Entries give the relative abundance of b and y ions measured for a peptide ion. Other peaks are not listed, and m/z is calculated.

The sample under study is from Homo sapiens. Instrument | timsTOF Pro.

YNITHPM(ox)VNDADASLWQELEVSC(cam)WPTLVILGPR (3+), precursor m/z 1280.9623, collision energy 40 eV
pk 442.277 0.857 [y4] / pk 1172.531 0.872 [b20++] / pk 1265.581 1.000 [b22++] / pk 1311.724 0.557 [y11]
pk 1497.825 0.586 [y13]

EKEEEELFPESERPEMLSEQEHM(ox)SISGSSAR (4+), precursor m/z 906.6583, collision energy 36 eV
pk 477.242 0.323 [y5] / pk 524.746 1.000 [y10++] / pk 564.274 0.516 [y6] / pk 764.390 0.460 [y8]
pk 774.315 0.823 [b6] / pk 887.399 0.371 [b7] / pk 1034.468 0.847 [b8]

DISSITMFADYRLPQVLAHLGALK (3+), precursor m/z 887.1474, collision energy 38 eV
pk 316.150 0.647 [b3] / pk 388.255 0.712 [y4] / pk 403.182 0.432 [b4] / pk 516.266 0.367 [b5]
pk 525.327 0.331 [y10++] / pk 573.853 1.000 [y11++] / pk 617.314 0.669 [b6] / pk 638.398 0.547 [y6]
pk 709.436 0.734 [y7] / pk 748.355 0.597 [b7] / pk 757.371 0.792 [b13++] / pk 789.978 0.338 [y14++]
pk 822.520 0.345 [y8] / pk 847.491 0.619 [y15++] / pk 883.010 0.532 [y16++] / pk 895.423 0.460 [b8]
pk 956.544 0.712 [y17++] / pk 966.460 0.647 [b9] / pk 1072.588 0.381 [y19++] / pk 1129.130 0.676 [y20++]
pk 1172.646 0.928 [y21++]

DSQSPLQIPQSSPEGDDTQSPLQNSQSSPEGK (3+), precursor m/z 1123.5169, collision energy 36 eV
pk 331.125 0.207 [b3] / pk 418.157 0.448 [b4] / pk 430.230 0.811 [y4] / pk 515.210 0.306 [b5]
pk 517.262 0.634 [y5] / pk 604.294 0.198 [y6] / pk 628.294 0.427 [b6] / pk 636.315 0.444 [y12++]
pk 679.831 0.310 [y13++] / pk 732.352 0.561 [y7] / pk 756.352 0.569 [b7] / pk 819.384 0.362 [y8]
pk 869.436 1.000 [b8] / pk 937.922 0.358 [y18++] / pk 1050.969 0.405 [y20++] / pk 1061.486 0.228 [y10]
pk 1094.485 0.332 [y21++] / pk 1181.580 0.289 [b11] / pk 1250.557 0.254 [y24++] / pk 1268.612 0.147 [b12]
pk 1271.623 0.091 [y12] / pk 1307.099 0.220 [y25++]

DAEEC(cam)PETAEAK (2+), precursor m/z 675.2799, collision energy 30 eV
pk 316.114 0.520 [b3] / pk 347.193 0.880 [y3] / pk 418.230 0.720 [y4] / pk 445.157 0.968 [b4]
pk 519.277 0.560 [y5] / pk 605.187 0.744 [b5] / pk 745.373 1.000 [y7] / pk 905.403 0.560 [y8]
pk 1034.446 0.376 [y9] / pk 1163.489 0.720 [y10]

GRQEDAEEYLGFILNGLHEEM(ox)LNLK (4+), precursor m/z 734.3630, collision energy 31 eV
pk 458.194 0.763 [b8++] / pk 471.231 0.622 [b4] / pk 586.258 0.604 [b5] / pk 596.267 0.774 [b10++]
pk 657.295 0.412 [b6] / pk 770.414 0.277 [y13++] / pk 786.338 0.062 [b7] / pk 872.459 0.401 [y15++]
pk 915.380 1.000 [b8] / pk 1010.532 0.271 [y17++] / pk 1078.444 0.322 [b9] / pk 1395.618 0.333 [b12]
pk 1426.736 0.113 [y12]

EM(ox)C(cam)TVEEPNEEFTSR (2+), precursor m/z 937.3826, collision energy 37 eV
pk 510.267 0.514 [y4] / pk 637.232 0.905 [b5] / pk 639.310 1.000 [y5] / pk 766.275 0.829 [b6]
pk 895.317 0.467 [b7] / pk 979.448 0.305 [y8] / pk 1237.533 0.819 [y10]

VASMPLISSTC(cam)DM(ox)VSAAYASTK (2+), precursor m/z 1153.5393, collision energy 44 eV
pk 248.160 1.000 [y2] / pk 335.193 0.717 [y3] / pk 406.230 0.451 [y4] / pk 569.293 0.965 [y5]
pk 599.322 0.938 [b6] / pk 640.330 0.770 [y6] / pk 711.367 0.469 [y7] / pk 712.406 0.549 [b7]
pk 798.399 0.257 [y8] / pk 799.438 0.345 [b8] / pk 897.468 0.682 [y9] / pk 1507.640 0.646 [y14]
pk 1595.711 0.345 [b15]